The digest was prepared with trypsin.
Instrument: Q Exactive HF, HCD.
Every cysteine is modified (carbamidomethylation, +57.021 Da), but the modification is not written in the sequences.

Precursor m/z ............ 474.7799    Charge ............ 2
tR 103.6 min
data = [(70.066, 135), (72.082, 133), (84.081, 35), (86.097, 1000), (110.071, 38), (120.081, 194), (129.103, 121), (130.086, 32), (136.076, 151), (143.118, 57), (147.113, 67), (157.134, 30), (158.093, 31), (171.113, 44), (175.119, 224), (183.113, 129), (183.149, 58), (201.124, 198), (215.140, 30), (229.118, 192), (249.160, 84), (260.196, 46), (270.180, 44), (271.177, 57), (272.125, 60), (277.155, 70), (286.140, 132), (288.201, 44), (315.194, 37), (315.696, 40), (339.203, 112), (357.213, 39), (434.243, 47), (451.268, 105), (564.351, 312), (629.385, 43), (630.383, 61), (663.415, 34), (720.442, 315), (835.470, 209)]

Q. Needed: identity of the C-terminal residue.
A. R, arginine.

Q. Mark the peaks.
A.
72.08 → immonium V
86.10 → immonium L/I
136.08 → immonium Y
158.09 → y_1-NH3
175.12 → y_1
201.12 → a_2
229.12 → b_2
249.16 → LY-CO internal
270.18 → GVL internal
271.18 → y_2-NH3
272.13 → DGV internal
277.16 → LY internal
286.14 → b_3
288.20 → y_2
434.24 → y_3-NH3
451.27 → y_3
564.35 → y_4
663.42 → y_5
720.44 → y_6
835.47 → y_7

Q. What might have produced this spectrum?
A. LDGVLYLR - 98%

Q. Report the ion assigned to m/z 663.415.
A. Peak m/z 663.415 -> y_5: the last 5 residues (VLYLR), charge 1+.